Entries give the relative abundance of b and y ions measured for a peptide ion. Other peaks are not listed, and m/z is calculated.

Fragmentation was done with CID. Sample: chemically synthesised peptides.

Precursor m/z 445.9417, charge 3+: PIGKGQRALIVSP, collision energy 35
203.10 = 12 = y2
211.14 = 1 = b2
227.14 = 1 = b5++
268.17 = 1 = b3
302.17 = 1 = y3
369.22 = 1 = b7++
396.26 = 1 = b4
404.74 = 1 = b8++
415.26 = 1 = y4
442.27 = 1 = y8++
453.28 = 1 = b5
461.29 = 1 = b9++
470.78 = 1 = y9++
517.83 = 3 = b10++
528.34 = 1 = y5
534.83 = 1 = y10++
563.34 = 3 = y11++
567.36 = 35 = b11++
581.34 = 1 = b6
610.88 = 100 = b12++
619.88 = 1 = y12++
737.44 = 1 = b7
755.48 = 1 = y7
808.48 = 1 = b8
921.56 = 1 = b9
1034.65 = 1 = b10
1133.72 = 1 = b11

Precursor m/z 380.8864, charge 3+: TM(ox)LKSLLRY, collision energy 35
182.08 = 4 = y1
226.14 = 4 = y3++
245.64 = 6 = b4++
249.09 = 15 = b2
282.68 = 5 = y4++
289.15 = 3 = b5++
326.19 = 15 = y5++
338.18 = 13 = y2
345.70 = 9 = b6++
362.17 = 12 = b3
390.24 = 6 = y6++
402.24 = 1 = b7++
446.78 = 100 = y7++
451.27 = 73 = y3
480.29 = 8 = b8++
490.27 = 14 = b4
520.30 = 41 = y8++
564.35 = 11 = y4
577.30 = 4 = b5
651.38 = 17 = y5
690.39 = 1 = b6
779.48 = 1 = y6
803.47 = 1 = b7
892.56 = 1 = y7

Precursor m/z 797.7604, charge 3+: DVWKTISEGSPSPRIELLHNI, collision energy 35
246.14 = 2 = y2
265.14 = 1 = b4++
305.19 = 1 = y5++
315.67 = 8 = b5++
369.71 = 1 = y6++
372.21 = 1 = b6++
383.20 = 12 = y3
401.18 = 5 = b3
415.72 = 1 = b7++
426.25 = 1 = y7++
480.25 = 1 = b8++
496.29 = 4 = y4
504.30 = 1 = y8++
508.76 = 1 = b9++
529.28 = 4 = b4
552.83 = 2 = y9++
596.35 = 1 = y10++
609.37 = 4 = y5
630.32 = 7 = b5
644.31 = 1 = b12++
644.87 = 8 = y11++
688.39 = 7 = y12++
692.84 = 1 = b13++
738.41 = 2 = y6
743.41 = 6 = b6
770.89 = 4 = b14++
781.42 = 5 = y14++
824.94 = 20 = y15++
827.43 = 1 = b15++
830.44 = 2 = b7
851.50 = 1 = y7
891.95 = 5 = b16++
932.00 = 100 = y17++
948.50 = 8 = b17++
959.48 = 4 = b8
996.05 = 51 = y18++
1005.04 = 57 = b18++
1007.60 = 2 = y8
1016.50 = 4 = b9
1073.57 = 46 = b19++
1089.09 = 12 = y19++
1103.54 = 3 = b10
1104.65 = 3 = y9
1130.59 = 2 = b20++
1138.62 = 1 = y20++
1191.68 = 1 = y10
1200.59 = 1 = b11
1287.62 = 1 = b12
1288.74 = 4 = y11
1375.77 = 1 = y12
1384.67 = 1 = b13
1432.79 = 1 = y13
1540.78 = 1 = b14
1561.83 = 1 = y14
1648.87 = 1 = y15
1653.86 = 1 = b15
1761.95 = 1 = y16
1782.90 = 1 = b16
1863.00 = 1 = y17
1895.99 = 1 = b17
1991.09 = 1 = y18

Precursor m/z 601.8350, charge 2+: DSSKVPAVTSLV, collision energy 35
203.07 = 1 = b2
231.17 = 8 = y2
290.10 = 1 = b3
307.66 = 1 = b6++
318.20 = 4 = y3
343.18 = 5 = b7++
392.71 = 3 = b8++
418.19 = 5 = b4
419.25 = 16 = y4
443.24 = 4 = b9++
457.29 = 8 = y9++
486.75 = 42 = b10++
517.26 = 25 = b5
518.32 = 6 = y5
543.30 = 100 = b11++
544.32 = 14 = y11++
589.36 = 6 = y6
614.31 = 2 = b6
685.35 = 3 = b7
686.41 = 20 = y7
784.42 = 28 = b8
785.48 = 17 = y8
885.47 = 10 = b9
913.57 = 2 = y9
972.50 = 17 = b10
1000.60 = 1 = y10
1085.58 = 6 = b11
1087.64 = 1 = y11

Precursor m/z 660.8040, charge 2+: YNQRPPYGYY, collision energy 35
278.11 = 6 = b2
330.17 = 1 = b5++
345.14 = 7 = y2
402.17 = 3 = y3
406.17 = 3 = b3
458.22 = 1 = y7++
460.22 = 1 = b7++
488.74 = 4 = b8++
522.25 = 3 = y8++
562.27 = 73 = b4
565.23 = 1 = y4
570.27 = 100 = b9++
579.27 = 5 = y9++
756.38 = 1 = b6
759.33 = 49 = y6
915.44 = 16 = y7
919.44 = 15 = b7
976.46 = 13 = b8
1043.49 = 14 = y8
1139.53 = 8 = b9
1157.54 = 1 = y9

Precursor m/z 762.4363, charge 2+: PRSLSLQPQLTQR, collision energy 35
254.16 = 13 = b2
303.18 = 3 = y2
341.19 = 6 = b3
404.23 = 8 = y3
440.26 = 3 = b8++
454.28 = 5 = b4
492.29 = 1 = y8++
504.29 = 2 = b9++
517.31 = 7 = y4
535.80 = 1 = y9++
541.31 = 5 = b5
560.83 = 3 = b10++
592.34 = 1 = y10++
611.35 = 5 = b11++
645.37 = 3 = y5
654.39 = 17 = b6
675.38 = 6 = b12++
713.91 = 24 = y12++
742.42 = 100 = y6
782.45 = 85 = b7
870.48 = 25 = y7
879.50 = 4 = b8
983.56 = 21 = y8
1007.56 = 18 = b9
1070.60 = 27 = y9
1120.65 = 21 = b10
1183.68 = 17 = y10
1221.69 = 8 = b11
1270.71 = 63 = y11
1349.75 = 28 = b12

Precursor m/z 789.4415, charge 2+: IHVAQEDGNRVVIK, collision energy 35
251.15 = 23 = b2
260.20 = 6 = y2
350.22 = 34 = b3
359.27 = 4 = y3
393.25 = 2 = y7++
397.20 = 1 = b7++
421.26 = 10 = b4
450.77 = 1 = y8++
458.33 = 7 = y4
515.29 = 1 = y9++
549.31 = 9 = b5
560.78 = 17 = b10++
579.32 = 2 = y10++
610.31 = 30 = b11++
614.43 = 8 = y5
614.84 = 8 = y11++
659.85 = 100 = b12++
664.37 = 34 = y12++
678.36 = 10 = b6
716.39 = 45 = b13++
728.48 = 3 = y6
732.90 = 18 = y13++
785.50 = 1 = y7
793.38 = 3 = b7
850.41 = 2 = b8
900.53 = 16 = y8
964.45 = 3 = b9
1029.57 = 14 = y9
1120.55 = 7 = b10
1157.63 = 13 = y10
1219.62 = 11 = b11
1228.66 = 40 = y11
1318.69 = 33 = b12
1327.73 = 27 = y12
1431.77 = 10 = b13
1464.79 = 1 = y13

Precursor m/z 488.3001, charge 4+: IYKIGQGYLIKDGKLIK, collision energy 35
147.11 = 2 = y1
187.14 = 1 = y3++
203.13 = 1 = b3++
225.15 = 1 = y6+++
251.19 = 1 = y4++
260.20 = 2 = y2
277.15 = 10 = b2
279.70 = 36 = y5++
288.18 = 1 = b5++
337.22 = 6 = y6++
352.21 = 2 = b6++
373.28 = 5 = y3
380.72 = 1 = b7++
397.59 = 3 = y10+++
401.26 = 6 = y7++
405.25 = 6 = b3
416.60 = 5 = y11+++
457.81 = 9 = y8++
459.28 = 3 = y12+++
462.25 = 3 = b8++
464.93 = 5 = b12+++
478.29 = 1 = y13+++
501.38 = 2 = y4
515.98 = 17 = y14+++
518.33 = 4 = b4
518.79 = 4 = b9++
526.64 = 1 = b14+++
575.34 = 4 = b10++
575.36 = 4 = b5
595.88 = 4 = y10++
602.03 = 8 = b16+++
624.39 = 17 = y11++
639.38 = 3 = b11++
673.42 = 13 = y6
688.42 = 6 = y12++
696.90 = 52 = b12++
703.41 = 3 = b6
716.93 = 34 = y13++
725.41 = 1 = b13++
760.44 = 3 = b7
773.47 = 100 = y14++
789.46 = 5 = b14++
801.52 = 4 = y7
837.52 = 3 = y15++
846.00 = 16 = b15++
914.60 = 1 = y8
923.50 = 3 = b8
1027.69 = 1 = y9
1036.58 = 4 = b9
1149.67 = 1 = b10

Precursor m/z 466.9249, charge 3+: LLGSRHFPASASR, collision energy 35
167.10 = 1 = y3++
175.12 = 3 = y1
210.61 = 1 = y4++
227.18 = 8 = b2
246.13 = 1 = y5++
262.15 = 2 = y2
264.17 = 1 = b5++
284.20 = 1 = b3
294.66 = 29 = y6++
332.70 = 6 = b6++
333.19 = 6 = y3
368.19 = 8 = y7++
371.23 = 1 = b4
406.23 = 41 = b7++
420.22 = 14 = y4
436.72 = 3 = y8++
454.76 = 13 = b8++
490.28 = 3 = b9++
491.26 = 11 = y5
514.77 = 2 = y9++
527.33 = 1 = b5
533.79 = 2 = b10++
558.29 = 3 = y10++
569.31 = 3 = b11++
586.80 = 100 = y11++
588.31 = 57 = y6
612.83 = 1 = b12++
643.34 = 17 = y12++
664.39 = 12 = b6
735.38 = 1 = y7
811.46 = 17 = b7
872.44 = 1 = y8
908.51 = 1 = b8
979.55 = 1 = b9
1066.58 = 1 = b10